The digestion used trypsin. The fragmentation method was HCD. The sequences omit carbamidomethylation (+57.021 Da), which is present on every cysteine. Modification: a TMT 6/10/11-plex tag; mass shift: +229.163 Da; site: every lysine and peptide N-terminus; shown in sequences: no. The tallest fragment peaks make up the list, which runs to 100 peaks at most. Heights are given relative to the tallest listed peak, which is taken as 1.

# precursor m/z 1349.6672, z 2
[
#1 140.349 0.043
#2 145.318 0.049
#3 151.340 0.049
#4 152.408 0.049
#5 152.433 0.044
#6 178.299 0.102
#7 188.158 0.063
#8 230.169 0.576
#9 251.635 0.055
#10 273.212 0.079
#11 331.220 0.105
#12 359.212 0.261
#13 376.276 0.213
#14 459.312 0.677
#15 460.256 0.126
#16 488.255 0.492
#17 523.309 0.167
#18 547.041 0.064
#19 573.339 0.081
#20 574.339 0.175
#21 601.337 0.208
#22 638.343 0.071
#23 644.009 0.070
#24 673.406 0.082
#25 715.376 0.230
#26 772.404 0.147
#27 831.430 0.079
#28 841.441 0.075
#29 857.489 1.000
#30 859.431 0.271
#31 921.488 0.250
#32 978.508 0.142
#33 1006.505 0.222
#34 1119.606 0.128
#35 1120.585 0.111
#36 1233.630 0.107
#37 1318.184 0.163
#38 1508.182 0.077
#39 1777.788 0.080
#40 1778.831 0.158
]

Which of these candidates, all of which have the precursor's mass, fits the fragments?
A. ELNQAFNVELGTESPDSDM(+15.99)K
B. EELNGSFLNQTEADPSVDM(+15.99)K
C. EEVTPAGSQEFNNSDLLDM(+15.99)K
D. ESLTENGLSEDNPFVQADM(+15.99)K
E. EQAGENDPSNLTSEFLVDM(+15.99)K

EELNGSFLNQTEADPSVDM(+15.99)K, choice B.

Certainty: almost certain, 99%
Labelled peaks: [(376.276, "y1 +K"), (523.309, "y2 +M(+15.99)"), (638.343, "y3 +D"), (921.488, "y6 +PSV"), (359.212, "b1 +E"), (488.255, "b2 +E"), (601.337, "b3 +L"), (715.376, "b4 +N"), (772.404, "b5 +G"), (859.431, "b6 +S"), (1006.505, "b7 +F"), (1119.606, "b8 +L"), (1233.630, "b9 +N"), (459.312, "y2-CH4SO"), (574.339, "y3-CH4SO"), (673.406, "y4-CH4SO"), (857.489, "y6-CH4SO"), (331.220, "a1"), (460.256, "a2"), (573.339, "a3"), (978.508, "a7"), (230.169, "tag ion")]